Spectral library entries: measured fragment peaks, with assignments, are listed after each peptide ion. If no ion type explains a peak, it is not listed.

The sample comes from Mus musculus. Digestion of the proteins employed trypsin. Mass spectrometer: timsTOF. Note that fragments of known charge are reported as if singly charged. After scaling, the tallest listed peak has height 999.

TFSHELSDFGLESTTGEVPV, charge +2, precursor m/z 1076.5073
(159.076 m/z, 23) "TG internal" / (185.092 m/z, 24) "TT-18 internal" / (187.071 m/z, 25) "GE internal" / (197.128 m/z, 32) "y2-18" / (201.123 m/z, 16) "LS internal"
(203.102 m/z, 12) "TT internal" / (215.139 m/z, 999) "y2" / (229.118 m/z, 18) "EV internal" / (243.134 m/z, 19) "EL internal" / (286.140 m/z, 22) "GEV internal"
(288.119 m/z, 72) "TGE internal" / (300.155 m/z, 18) "GLE internal" / (314.207 m/z, 54) "y3" / (387.187 m/z, 25) "GLES internal" / (389.168 m/z, 21) "TTGE internal"
(473.213 m/z, 13) "b4" / (602.256 m/z, 85) "b5" / (715.339 m/z, 104) "b6" / (716.825 m/z, 18) "b13-18^2+" / (802.376 m/z, 45) "b7"
(917.398 m/z, 122) "b8" / (1036.476 m/z, 17) "a9" / (1064.465 m/z, 110) "b9" / (1103.479 m/z, 22) "b10-18" / (1121.488 m/z, 148) "b10"
(1206.581 m/z, 31) "a11" / (1216.557 m/z, 11) "b11-18" / (1234.572 m/z, 178) "b11" / (1345.613 m/z, 11) "b12-18" / (1363.617 m/z, 174) "b12"
(1432.648 m/z, 29) "b13-18" / (1450.644 m/z, 30) "b13" / (1691.759 m/z, 24) "b16-18" / (1820.793 m/z, 12) "b17-18" / (1838.806 m/z, 181) "b17"
(1909.874 m/z, 33) "a18" / (1919.858 m/z, 14) "b18-18" / (1937.888 m/z, 91) "b18"
Confidence in the match: 99%

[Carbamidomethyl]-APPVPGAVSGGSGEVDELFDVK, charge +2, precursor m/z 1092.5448
(155.081 m/z, 16) "PG internal" / (169.133 m/z, 60) "PV-28 internal" / (195.113 m/z, 21) "PP internal" / (197.129 m/z, 32) "PV internal" / (198.124 m/z, 175) "a2"
(226.119 m/z, 223) "b2" / (245.077 m/z, 12) "DE internal" / (246.181 m/z, 103) "y2" / (294.180 m/z, 235) "PPV internal" / (323.171 m/z, 33) "b3"
(325.187 m/z, 37) "VPGA internal" / (361.208 m/z, 34) "y3" / (394.245 m/z, 237) "a4" / (412.220 m/z, 16) "PGAVS internal" / (422.240 m/z, 307) "b4"
(508.277 m/z, 42) "y4" / (621.360 m/z, 26) "y5" / (647.350 m/z, 23) "b7" / (746.424 m/z, 27) "b8" / (750.403 m/z, 55) "y6"
(865.430 m/z, 29) "y7" / (964.501 m/z, 23) "y8" / (1150.570 m/z, 31) "y10" / (1219.586 m/z, 11) "y11-18" / (1294.618 m/z, 15) "y12"
(1351.632 m/z, 78) "y13" / (1420.665 m/z, 13) "y14-18" / (1434.676 m/z, 15) "b16" / (1438.670 m/z, 171) "y14" / (1537.746 m/z, 36) "y15"
(1608.767 m/z, 15) "y16" / (1665.796 m/z, 42) "y17" / (1744.834 m/z, 42) "y18-18" / (1762.849 m/z, 999) "y18" / (1958.970 m/z, 159) "y20"
(2056.021 m/z, 634) "y21"
Confidence in the match: 85%